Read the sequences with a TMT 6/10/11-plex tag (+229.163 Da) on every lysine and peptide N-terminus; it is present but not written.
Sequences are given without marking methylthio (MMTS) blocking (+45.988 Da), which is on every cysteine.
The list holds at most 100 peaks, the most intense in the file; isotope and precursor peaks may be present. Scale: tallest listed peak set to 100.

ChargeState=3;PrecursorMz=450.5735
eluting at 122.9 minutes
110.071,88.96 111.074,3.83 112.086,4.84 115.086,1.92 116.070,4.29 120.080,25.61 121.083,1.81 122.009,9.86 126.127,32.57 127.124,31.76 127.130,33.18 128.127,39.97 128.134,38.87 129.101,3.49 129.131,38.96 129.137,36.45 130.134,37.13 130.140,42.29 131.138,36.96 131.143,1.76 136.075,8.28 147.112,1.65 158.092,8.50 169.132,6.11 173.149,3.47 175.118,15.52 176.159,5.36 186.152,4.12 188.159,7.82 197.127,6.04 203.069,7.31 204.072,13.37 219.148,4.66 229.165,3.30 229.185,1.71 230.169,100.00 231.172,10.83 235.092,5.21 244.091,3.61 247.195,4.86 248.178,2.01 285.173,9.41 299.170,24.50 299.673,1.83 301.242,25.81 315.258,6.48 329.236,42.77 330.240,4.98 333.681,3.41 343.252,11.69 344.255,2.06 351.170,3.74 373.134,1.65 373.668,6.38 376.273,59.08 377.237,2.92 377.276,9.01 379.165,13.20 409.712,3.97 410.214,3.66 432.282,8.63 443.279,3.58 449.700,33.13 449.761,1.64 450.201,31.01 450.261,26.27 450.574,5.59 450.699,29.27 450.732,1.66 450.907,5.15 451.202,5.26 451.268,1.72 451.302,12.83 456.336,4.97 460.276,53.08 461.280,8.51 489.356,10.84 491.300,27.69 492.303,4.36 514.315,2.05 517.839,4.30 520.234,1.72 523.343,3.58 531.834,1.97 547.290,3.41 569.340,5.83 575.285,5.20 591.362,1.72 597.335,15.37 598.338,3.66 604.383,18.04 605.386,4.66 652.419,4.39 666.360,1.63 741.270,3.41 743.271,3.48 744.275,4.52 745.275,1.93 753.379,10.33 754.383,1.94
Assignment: VMHCLDK
ID confidence: very strong, 99%
PTMs: only the fixed ones; Elemental formula: C52[13C]8H102N12[15N]2O14S3; Calculated mass: 1348.7071 Da; Matched intensity: 68%; Backbone bonds with an ion: 6 of 6; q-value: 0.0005
Peak annotations:
mz,ion
110.071,imm(H)
111.074,imm(H) isotope
126.127,tag reporter
127.124,tag reporter
127.130,tag reporter
128.127,tag reporter
128.134,tag reporter
129.131,tag reporter
129.137,tag reporter
130.134,tag reporter
130.140,tag reporter
131.138,tag reporter
131.143,tag reporter
230.169,whole tag
231.172,whole tag isotope
299.170,b3(2+)
299.673,b3(2+) isotope
301.242,a1
329.236,b1
330.240,b1 isotope
373.668,b4(2+)
376.273,y1
377.276,y1 isotope
432.282,a2
450.574,parent(3+)
450.907,parent(3+) isotope
460.276,b2
461.280,b2 isotope
491.300,y2
492.303,y2 isotope
569.340,a3
597.335,b3
598.338,b3 isotope
604.383,y3
605.386,y3 isotope
753.379,y4
754.383,y4 isotope

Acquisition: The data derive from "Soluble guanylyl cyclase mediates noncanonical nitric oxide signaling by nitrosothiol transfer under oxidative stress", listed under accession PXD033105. The study's record names Mus musculus and Rattus norvegicus. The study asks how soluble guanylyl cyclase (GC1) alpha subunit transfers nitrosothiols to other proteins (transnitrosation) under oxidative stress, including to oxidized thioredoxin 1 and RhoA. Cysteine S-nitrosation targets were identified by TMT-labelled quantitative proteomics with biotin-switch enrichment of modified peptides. The peptides result from digestion with trypsin. Acquired on Q Exactive HF.